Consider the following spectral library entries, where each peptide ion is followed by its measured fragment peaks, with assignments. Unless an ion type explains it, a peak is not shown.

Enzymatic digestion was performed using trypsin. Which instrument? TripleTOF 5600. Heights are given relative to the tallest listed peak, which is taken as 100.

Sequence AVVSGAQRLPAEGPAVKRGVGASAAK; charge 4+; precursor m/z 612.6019
130.0851	11	y1-NH3
143.1155	55	a2
147.1105	11	y1
171.1103	36	b2
218.1482	9	y2
226.1178	7	int(GPA)
270.1815	17	b3
357.2083	7	b4
385.2184	9	b8++
585.3466	9	y7-H2O
606.3637	5	y13++
634.8695	14	y14++
655.0343	6	y20+++
678.7258	9	y21+++
697.7288	39	y22+++
726.7420	85	y23+++
759.7659	100	y24+++
769.4467	6	b8
783.4458	31	y17++
798.4679	5	y9-H2O
882.5058	8	b9
909.5269	7	y19-NH3++
1043.6116	7	y11
1468.8138	8	y16
1547.8469	5	y17-H2O
1835.0382	9	y19
1944.0632	9	b20
2072.1907	5	b22
2160.1941	19	y23-H2O
2259.2712	18	y24-H2O
2277.2642	23	y24
Match probability: 99%

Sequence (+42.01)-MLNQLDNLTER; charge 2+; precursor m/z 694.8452
287.1361	23	y2-NH3
304.1656	20	y2
401.1917	30	b3
405.2118	60	y3
608.3179	43	y10++
632.3293	81	y5
747.3600	100	y6
842.4413	20	y7-H2O
860.4317	53	y7
988.5007	30	y8
1067.5037	30	b9-H2O
1068.5210	20	b9-NH3
1102.5356	20	y9
1215.6394	20	y10
Match probability: 99%